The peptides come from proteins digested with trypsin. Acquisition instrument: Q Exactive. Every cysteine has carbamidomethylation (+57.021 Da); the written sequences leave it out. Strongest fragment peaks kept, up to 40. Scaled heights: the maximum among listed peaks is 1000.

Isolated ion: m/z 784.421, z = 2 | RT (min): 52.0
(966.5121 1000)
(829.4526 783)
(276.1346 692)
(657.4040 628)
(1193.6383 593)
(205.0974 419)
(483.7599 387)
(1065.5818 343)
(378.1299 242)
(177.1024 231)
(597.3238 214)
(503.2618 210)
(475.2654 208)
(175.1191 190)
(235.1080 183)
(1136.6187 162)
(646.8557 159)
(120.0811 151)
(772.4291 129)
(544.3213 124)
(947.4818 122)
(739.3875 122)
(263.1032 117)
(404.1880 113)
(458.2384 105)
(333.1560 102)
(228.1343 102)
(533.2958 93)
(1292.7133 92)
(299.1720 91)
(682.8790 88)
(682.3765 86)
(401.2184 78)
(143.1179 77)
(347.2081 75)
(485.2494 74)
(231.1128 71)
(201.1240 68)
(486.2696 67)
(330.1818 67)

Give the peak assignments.
y_1 +R = 175.12; y_5 = 544.32; y_6 +L = 657.40; y_7 +D = 772.43; y_8 +G = 829.45; y_9 +H = 966.51; y_9²⁺ = 483.76; y_10 +V = 1065.58; y_10²⁺ = 533.30; y_11 +A = 1136.62; y_12 +G = 1193.64; y_12²⁺ = 597.32; y_13 +V = 1292.71; y_13²⁺ = 646.86; y_14²⁺ +A = 682.38; b_2 +GF = 205.10; b_3 +A = 276.13; b_6 +VGA = 503.26; b_8 +VH = 739.39; b_6-H2O = 485.25; a_2 = 177.10; a_6 = 475.27; internal AVG = 228.13; internal LGQ = 299.17; imm. F = 120.08; y_14²⁺ isotope = 682.88

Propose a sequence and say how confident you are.
GFAVGAVHGDLGQLAR (firm)

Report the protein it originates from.
RNA helicase (cshA, A0A045H8B3), residues 294 to 309; number of other genes with the same peptide: 1.